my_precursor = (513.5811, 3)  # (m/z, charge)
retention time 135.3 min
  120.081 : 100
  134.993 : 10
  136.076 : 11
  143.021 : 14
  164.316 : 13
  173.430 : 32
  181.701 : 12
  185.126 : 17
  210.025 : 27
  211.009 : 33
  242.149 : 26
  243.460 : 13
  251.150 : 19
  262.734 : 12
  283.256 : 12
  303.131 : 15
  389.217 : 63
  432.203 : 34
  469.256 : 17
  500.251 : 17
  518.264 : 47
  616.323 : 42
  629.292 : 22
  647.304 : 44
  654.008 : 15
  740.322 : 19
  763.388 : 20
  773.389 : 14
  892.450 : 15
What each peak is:
120.081  imm(F)
185.126  y1
242.149  y2
251.150  internal HL
389.217  y3
432.203  b3
469.256  internal FHLA
500.251  y4-H2O
518.264  y4
616.323  b5
629.292  y5-H2O
647.304  y5
763.388  b6
892.450  b7
Best candidate: FFHLAFEEEFGR[+10.0083]
Reliability: 99%
Not ruled out: none in contention
Modified residues: a heavy SILAC label on R12
Molecular formula: C68[13C]6H97N13[15N]4O19
Theoretical neutral mass: 1537.7229 Da
Mass error: -0.9 ppm
Intensity explained: 66%
Protein match: Eukaryotic translation initiation factor 3 subunit I (EIF3I, Q13347)
Organism: Homo sapiens

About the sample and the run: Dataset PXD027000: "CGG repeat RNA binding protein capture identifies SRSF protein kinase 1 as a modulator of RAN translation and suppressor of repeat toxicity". The sample material stems from Homo sapiens. Sample details: strain: HEK293T; material: cells; extract: FLAG pull-down of PP7-tagged RNA. The peptides come from proteins digested with trypsin. Fragmentation was carried out by HCD, with Orbitrap Fusion as the instrument.